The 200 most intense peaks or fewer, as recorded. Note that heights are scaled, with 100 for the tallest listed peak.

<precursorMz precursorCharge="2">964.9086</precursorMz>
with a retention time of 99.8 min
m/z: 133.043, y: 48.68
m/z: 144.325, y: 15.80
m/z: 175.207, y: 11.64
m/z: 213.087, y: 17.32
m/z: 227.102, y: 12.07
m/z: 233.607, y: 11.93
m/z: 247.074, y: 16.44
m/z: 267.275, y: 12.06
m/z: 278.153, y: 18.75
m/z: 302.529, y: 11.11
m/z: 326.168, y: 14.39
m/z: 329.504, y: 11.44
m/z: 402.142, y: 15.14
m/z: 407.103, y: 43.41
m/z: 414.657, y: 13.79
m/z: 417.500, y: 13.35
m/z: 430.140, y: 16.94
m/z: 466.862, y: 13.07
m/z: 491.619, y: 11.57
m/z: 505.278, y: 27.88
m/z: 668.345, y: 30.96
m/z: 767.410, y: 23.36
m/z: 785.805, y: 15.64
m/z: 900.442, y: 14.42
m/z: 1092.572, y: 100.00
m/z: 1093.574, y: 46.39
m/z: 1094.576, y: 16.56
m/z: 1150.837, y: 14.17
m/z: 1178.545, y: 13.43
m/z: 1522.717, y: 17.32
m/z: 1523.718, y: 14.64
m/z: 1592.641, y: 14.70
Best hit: MDC[Carbamidomethyl]PDGC[Carbamidomethyl]PEVVYNIMK selected as M+1 (good)
Mods: carbamidomethylation on C3 and carbamidomethylation on C7
Chemical formula: C80H126N20O27S4
Theoretical neutral mass: 1926.7984 Da
Matched intensity: 64%
Order taken from the database: M1-D2, P4-C7, P8-V10, N13-I14, M15-K16
Fragment annotation: 133.043 (Imm-C(cam)), 213.087 (int. PD), 227.102 (int. PE), 247.074 (b2), 278.153 (y2), 326.168 (int. PEV), 407.103 (b3), 430.140 (int. C[Carbamidomethyl]PDG), 505.278 (y4), 668.345 (y5), 767.410 (y6), 1092.572 (y9), 1093.574 (y9 isotope), 1094.576 (y9 2nd isotope)

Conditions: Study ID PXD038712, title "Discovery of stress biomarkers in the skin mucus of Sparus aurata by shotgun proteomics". The sample under study is from Sparus aurata. Sample conditions: material: skin mucus; treatment: hypoxia. Proteolysis: trypsin. The instrument used was Q Exactive.